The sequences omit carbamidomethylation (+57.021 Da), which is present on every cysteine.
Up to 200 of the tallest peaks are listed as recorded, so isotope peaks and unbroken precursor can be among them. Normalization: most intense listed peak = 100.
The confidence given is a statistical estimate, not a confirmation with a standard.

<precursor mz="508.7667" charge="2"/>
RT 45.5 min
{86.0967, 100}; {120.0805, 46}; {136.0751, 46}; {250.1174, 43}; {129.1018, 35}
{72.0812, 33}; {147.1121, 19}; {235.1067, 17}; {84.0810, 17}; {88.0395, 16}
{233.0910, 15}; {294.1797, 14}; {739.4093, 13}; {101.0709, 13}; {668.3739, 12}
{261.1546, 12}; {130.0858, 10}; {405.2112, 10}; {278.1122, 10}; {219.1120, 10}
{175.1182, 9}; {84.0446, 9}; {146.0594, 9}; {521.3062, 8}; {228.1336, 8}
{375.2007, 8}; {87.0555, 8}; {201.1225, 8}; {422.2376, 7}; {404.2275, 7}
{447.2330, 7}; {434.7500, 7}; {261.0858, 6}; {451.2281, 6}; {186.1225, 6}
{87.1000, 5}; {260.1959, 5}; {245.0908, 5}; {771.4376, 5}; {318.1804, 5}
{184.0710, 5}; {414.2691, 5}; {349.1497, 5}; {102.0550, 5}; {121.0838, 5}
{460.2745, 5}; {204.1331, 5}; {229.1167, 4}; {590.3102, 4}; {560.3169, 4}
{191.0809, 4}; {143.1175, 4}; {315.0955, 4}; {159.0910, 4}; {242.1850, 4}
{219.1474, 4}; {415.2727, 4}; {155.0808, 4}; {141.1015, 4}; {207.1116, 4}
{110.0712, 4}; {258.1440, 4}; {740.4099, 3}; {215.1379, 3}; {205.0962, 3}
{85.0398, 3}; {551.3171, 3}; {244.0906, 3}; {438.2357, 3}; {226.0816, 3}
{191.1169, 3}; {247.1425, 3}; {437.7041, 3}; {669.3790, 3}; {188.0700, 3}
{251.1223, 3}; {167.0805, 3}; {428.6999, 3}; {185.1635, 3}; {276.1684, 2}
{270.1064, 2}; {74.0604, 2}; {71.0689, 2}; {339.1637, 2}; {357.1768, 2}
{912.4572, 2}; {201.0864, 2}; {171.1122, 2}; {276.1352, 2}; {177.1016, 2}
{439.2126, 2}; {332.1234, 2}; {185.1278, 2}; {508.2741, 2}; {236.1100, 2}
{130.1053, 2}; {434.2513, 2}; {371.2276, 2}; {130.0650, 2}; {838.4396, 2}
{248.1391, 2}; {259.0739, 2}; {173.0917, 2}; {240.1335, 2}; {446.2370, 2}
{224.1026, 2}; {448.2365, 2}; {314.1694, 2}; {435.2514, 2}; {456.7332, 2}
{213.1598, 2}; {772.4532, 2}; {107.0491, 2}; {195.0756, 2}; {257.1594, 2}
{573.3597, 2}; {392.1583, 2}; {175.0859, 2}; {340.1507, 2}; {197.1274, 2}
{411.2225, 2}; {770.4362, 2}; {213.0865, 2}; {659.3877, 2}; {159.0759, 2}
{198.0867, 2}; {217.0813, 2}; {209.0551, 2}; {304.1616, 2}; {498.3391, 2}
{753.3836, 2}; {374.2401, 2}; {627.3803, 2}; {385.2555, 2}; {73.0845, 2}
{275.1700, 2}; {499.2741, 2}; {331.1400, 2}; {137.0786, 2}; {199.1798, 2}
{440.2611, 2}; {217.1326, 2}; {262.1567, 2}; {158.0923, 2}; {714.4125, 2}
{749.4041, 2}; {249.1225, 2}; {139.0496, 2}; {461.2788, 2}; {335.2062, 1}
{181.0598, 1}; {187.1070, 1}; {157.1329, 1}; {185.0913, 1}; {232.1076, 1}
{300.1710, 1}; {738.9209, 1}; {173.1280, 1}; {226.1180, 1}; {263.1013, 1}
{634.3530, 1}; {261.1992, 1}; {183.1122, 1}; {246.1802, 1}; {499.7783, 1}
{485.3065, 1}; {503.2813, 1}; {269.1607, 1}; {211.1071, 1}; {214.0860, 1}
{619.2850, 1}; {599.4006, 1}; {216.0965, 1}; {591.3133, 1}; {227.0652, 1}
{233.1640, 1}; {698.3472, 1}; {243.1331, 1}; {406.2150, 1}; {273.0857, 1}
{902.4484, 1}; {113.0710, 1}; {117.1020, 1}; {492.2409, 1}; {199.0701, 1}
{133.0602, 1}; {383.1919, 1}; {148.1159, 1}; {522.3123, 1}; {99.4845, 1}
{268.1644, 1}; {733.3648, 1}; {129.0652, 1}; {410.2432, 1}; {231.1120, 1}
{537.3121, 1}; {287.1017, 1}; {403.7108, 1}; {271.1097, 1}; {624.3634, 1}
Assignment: NYAFVQFK (good)
Modified residues: none
Formula: C50H69N11O12
Error: +6.0 ppm
Backbone bonds with an ion: 6 of 7
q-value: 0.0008
Protein match: RRM domain-containing protein (PHATRDRAFT_47737, B7G4Q6)
Position in protein: 177-184
Order not shown by the fragments: N1-Y2
Marked peaks:
72.08: immonium V
73.08: immonium V isotope
84.04: immonium Q-NH3
84.08: immonium K-NH3
87.06: a1
101.07: immonium Q
120.08: immonium F
121.08: immonium F isotope
129.10: y1-H2O
130.09: y1-NH3
130.11: y1-H2O isotope
136.08: immonium Y
137.08: immonium Y isotope
147.11: y1
148.12: y1 isotope
250.12: a2
251.12: a2 isotope
261.09: b2-NH3
261.15: y4++
276.17: y2-H2O
278.11: b2
294.18: y2
318.18: internal-AFV
331.14: b3-H2O
332.12: b3-NH3
349.15: b3
375.20: internal-FVQ
404.23: y3-H2O
405.21: y3-NH3
406.22: y3-NH3 isotope
422.24: y3
446.24: internal-AFVQ
521.31: y4
522.31: y4 isotope
668.37: y5
669.38: y5 isotope
739.41: y6
740.41: y6 isotope

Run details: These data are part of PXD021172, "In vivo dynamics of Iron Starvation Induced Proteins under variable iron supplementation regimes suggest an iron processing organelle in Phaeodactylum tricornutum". Derived from Phaeodactylum tricornutum. Protein cleavage by trypsin. Mass spectrometer used: Q Exactive Plus.